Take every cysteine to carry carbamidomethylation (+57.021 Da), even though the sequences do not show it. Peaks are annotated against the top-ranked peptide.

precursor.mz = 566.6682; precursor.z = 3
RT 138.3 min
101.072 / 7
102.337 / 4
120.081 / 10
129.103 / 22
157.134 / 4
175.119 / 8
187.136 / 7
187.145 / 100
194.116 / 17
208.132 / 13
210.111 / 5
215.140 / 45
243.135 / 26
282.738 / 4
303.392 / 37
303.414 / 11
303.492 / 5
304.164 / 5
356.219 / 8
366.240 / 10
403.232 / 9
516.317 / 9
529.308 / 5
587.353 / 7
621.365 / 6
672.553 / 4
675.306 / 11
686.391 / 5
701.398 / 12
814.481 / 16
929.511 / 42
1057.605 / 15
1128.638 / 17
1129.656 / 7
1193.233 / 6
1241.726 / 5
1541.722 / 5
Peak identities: 187.145 = a2, 215.140 = b2, 929.511 = y8, 243.135 = IE internal, 1128.638 = y10, 814.481 = y7, 1057.605 = y9, 701.398 = y6, 403.232 = y3, 516.317 = y4, 175.119 = y1, 356.219 = IIE internal, 587.353 = y5, 621.365 = y11(2+), 304.164 = y2, 1241.726 = y11, 529.308 = y9(2+)
Matches:
1) TIIEIAKDLNALVER, 99%
Mods: none; Formula: C75H132N20O24; Theoretical neutral mass: 1696.9723 Da; Species: Drosophila melanogaster; Neutral mass: 1696.983 Da

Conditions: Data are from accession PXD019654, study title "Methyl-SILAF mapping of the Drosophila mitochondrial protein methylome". The sample material stems from Drosophila melanogaster. Digestion: trypsin. Fragment ions were generated by HCD.